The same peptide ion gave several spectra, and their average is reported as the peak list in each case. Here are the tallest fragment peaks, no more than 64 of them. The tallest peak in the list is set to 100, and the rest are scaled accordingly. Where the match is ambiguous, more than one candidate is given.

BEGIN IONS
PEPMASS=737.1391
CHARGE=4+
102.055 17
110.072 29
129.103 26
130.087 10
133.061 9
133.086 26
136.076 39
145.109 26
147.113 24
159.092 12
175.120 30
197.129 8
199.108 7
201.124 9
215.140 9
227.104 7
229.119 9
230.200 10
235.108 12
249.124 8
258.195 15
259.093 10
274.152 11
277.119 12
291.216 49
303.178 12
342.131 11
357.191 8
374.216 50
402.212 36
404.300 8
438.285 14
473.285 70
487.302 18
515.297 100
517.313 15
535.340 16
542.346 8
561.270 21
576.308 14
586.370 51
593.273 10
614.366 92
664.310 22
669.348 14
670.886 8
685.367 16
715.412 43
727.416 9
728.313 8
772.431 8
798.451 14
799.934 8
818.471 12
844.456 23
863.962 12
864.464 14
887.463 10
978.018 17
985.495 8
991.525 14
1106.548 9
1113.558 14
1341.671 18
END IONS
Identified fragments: {"y1 +R": 175.120, "y2 +Q": 303.178, "y3 +A": 374.216, "y4 +V": 473.285, "y5 +I": 586.370, "y6 +E": 715.412, "y7 +E": 844.456, "y8 +F": 991.525, "y9 +D": 1106.548, "b1 +[+144.1021]-E": 274.152, "b2 +Q": 402.212, "b3 +L": 515.297, "b4 +V": 614.366, "b9++": 670.886, "b11++ +EE": 799.934, "b12++ +Q": 863.962, "b14++ +LD": 978.018, "y3-NH3": 357.191, "a3": 487.302, "int(VP)": 197.129, "int(PE-CO)": 199.108, "int(DI-CO)": 201.124, "int(PE)": 227.104, "int(DI)": 229.119, "int(FE-CO)": 249.124, "int(EE)": 259.093, "int(FE)": 277.119, "int(PED)": 342.131, "int(PEDIK[+144.1021])": 727.416, "immonium E": 102.055, "tag ion": 145.109, "b12++ M+1": 864.464}
Best candidate: [+144.1021]-EQLVPEDIK[+144.1021]EEQLDFEEIVAQR
Estimated confidence: 99%
Other contenders: nothing close
Modified residues: an iTRAQ 4-plex tag on the N-terminus and an iTRAQ 4-plex tag on K9; Calculated mass: 2944.5273 Da; Share of listed intensity explained: 59%; Order not fixed by the main ion series: P5-K9

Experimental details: The sample comes from Plasmodium falciparum. These are HCD spectra.